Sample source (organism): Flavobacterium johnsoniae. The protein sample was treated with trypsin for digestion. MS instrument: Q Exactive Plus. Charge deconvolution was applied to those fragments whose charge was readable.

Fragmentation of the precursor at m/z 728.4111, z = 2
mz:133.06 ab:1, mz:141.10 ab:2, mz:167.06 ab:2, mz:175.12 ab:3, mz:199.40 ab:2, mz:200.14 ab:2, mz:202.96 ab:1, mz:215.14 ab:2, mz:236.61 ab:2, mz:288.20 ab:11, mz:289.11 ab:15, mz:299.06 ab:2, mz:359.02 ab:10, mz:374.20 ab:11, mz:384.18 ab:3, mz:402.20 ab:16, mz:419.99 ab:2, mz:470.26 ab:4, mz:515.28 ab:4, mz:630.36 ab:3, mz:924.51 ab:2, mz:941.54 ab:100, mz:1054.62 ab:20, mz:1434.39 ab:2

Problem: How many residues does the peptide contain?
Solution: Number of residues: 13.

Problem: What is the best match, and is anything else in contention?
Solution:
1) SSNILPLTVQDLR (very strong, 99%)

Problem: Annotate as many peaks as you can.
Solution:
y1	175.12
LT internal	215.14
y2	288.20
b3	289.11
a4	374.20
b4-H2O	384.18
b4	402.20
b5	515.28
y5	630.36
y8-NH3	924.51
y8	941.54
y9	1054.62

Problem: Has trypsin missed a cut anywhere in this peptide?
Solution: Missed cleavages: none.

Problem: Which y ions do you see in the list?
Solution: y1, y2, y5, y8 and y9.

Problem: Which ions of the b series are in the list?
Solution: b3, b4 and b5.

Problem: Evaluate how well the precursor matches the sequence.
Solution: The calculated m/z equals 728.4119; accordingly, the error equals -1.1 ppm.